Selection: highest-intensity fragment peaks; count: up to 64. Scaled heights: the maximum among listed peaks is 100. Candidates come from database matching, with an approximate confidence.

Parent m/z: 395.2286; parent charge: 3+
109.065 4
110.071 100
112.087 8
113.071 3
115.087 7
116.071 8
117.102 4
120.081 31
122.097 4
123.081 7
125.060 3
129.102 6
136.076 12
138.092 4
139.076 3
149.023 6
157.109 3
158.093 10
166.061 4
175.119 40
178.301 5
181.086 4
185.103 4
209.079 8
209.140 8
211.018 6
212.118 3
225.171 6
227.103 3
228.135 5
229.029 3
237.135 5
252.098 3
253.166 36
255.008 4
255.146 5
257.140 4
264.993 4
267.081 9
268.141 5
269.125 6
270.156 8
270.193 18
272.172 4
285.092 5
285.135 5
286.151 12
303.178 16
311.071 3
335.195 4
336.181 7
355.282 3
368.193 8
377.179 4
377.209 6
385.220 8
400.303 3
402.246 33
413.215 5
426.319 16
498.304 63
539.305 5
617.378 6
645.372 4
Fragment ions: 175.119 y1, 303.178 y2, 402.246 y3, 539.305 y4, 270.156 y4^2, 270.193 b2, 498.304 b4, 645.372 b5, 157.109 y1-H2O, 158.093 y1-NH3, 286.151 y2-NH3, 385.220 y3-NH3, 253.166 b2-NH3, 355.282 a3, 617.378 a5, 209.140 internal HV-CO, 228.135 internal VQ, 237.135 internal HV, 257.140 internal FH-CO, 285.135 internal FH, 110.071 immonium H, 112.087 immonium R-NH3, 120.081 immonium F
Hits:
- IRIDFHVQR (99%)
Precursor error: +1.5 ppm; Bonds covered: 6 of 8; Observed mass: 1182.664 Da; Order not shown by the fragments: I1-R2, I3-D4

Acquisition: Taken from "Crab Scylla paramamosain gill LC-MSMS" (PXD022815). Species of origin: Scylla paramamosain. Enzyme used for proteolysis: trypsin. Mass spectrometer: Orbitrap Fusion Lumos. Fragmentation method: HCD.